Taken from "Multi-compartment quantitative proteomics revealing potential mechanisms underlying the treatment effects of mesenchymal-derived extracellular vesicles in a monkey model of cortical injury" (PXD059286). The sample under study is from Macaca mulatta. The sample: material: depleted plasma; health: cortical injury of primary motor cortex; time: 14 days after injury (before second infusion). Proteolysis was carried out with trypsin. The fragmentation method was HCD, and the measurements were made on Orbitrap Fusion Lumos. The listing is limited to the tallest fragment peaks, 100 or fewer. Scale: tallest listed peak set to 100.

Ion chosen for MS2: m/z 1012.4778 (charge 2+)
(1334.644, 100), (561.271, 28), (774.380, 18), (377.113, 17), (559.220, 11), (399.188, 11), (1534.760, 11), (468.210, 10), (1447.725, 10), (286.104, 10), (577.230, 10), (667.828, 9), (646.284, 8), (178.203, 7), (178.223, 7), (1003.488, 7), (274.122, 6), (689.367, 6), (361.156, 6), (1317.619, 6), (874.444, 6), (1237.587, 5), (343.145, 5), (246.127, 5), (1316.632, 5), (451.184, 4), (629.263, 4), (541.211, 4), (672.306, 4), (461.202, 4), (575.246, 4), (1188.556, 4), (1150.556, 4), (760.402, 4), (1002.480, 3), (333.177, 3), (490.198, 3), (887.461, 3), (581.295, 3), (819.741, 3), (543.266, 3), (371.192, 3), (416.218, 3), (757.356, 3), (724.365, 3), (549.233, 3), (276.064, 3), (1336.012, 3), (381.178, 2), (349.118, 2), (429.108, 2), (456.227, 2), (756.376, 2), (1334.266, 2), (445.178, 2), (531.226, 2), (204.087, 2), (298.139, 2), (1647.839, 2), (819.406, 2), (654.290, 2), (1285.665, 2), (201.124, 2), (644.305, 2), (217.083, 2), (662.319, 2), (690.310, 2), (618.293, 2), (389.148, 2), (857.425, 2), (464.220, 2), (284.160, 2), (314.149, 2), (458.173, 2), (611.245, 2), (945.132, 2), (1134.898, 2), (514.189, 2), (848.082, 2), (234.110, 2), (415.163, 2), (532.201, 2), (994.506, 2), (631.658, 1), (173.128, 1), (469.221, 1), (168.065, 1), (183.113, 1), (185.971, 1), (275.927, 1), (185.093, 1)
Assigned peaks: internal LS-28 (173.128); internal LS-18 (183.113); internal PS (185.093); internal LS (201.124); b(2) (217.083); internal C[Carbamidomethyl]L-28 (246.127); internal C[Carbamidomethyl]L (274.122); internal DC[Carbamidomethyl] (276.064); y(3) (333.177); internal C[Carbamidomethyl]LS-18 (343.145); a(3) (349.118); internal C[Carbamidomethyl]LS (361.156); b(3) (377.113); internal DC[Carbamidomethyl]L (389.148); internal PMGE (415.163); internal PSFE (461.202); y(4) (464.220); b(4) (490.198); y(5)-18 (543.266); a(5) (549.233); b(5)-18 (559.220); y(5) (561.271); internal PSFEN (575.246); b(5) (577.230); internal PSFENA (646.284); a(6) (662.319); y(12)^2 (667.828); b(6)-18 (672.306); y(6) (689.367); b(6) (690.310); y(13)^2 (724.365); y(7) (760.402); y(8)-17 (857.425); y(8) (874.444); y(9) (1003.488); y(10) (1150.556); y(11) (1237.587); y(12)-18 (1316.632); y(12)-17 (1317.619); y(12) (1334.644); y(13) (1447.725); y(14) (1534.760); y(15) (1647.839)
Possible sequences:
* TDC[Carbamidomethyl]LSLPSFENAKPMGEK (confidence 99%)
Precursor error: +1.0 ppm
Share of listed intensity explained: 67%
Bond coverage: 14 of 17
Neutral mass: 2022.941 Da